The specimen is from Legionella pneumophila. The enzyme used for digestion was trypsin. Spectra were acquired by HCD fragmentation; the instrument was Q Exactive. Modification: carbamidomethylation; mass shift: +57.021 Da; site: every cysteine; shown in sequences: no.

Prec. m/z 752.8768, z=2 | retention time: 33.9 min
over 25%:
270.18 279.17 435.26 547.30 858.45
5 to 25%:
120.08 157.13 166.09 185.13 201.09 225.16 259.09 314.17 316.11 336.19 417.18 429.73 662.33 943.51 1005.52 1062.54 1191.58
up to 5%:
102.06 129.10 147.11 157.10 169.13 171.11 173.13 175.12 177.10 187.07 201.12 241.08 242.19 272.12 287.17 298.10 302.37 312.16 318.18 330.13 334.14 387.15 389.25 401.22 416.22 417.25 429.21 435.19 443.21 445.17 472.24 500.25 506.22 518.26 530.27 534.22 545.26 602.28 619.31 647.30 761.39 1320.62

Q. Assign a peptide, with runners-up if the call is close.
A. LAEEGFPVDPQFR (99%)

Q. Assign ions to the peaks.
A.
102.06 imm. E
120.08 imm. F
157.13 a2+
175.12 y1+
185.13 b2+
187.07 int. EG
201.09 int. AE
241.08 int. EE-H2O
259.09 int. EE
298.10 int. EEG-H2O
312.16 int. PVD
314.17 b3+
316.11 int. EEG
330.13 int. AEE
334.14 int. EGF
387.15 int. AEEG
401.22 int. GFPV
429.73 y7++
443.21 b4+
530.27 y4-NH3+
547.30 y4+
619.31 a6+
647.30 b6+
662.33 y5+
761.39 y6+
858.45 y7+
1005.52 y8+
1062.54 y9+
1191.58 y10+
1320.62 y11+

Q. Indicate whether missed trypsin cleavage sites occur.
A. No site was missed.

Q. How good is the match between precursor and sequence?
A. Referenced to the computed m/z of 752.8752, the error is +2.2 ppm.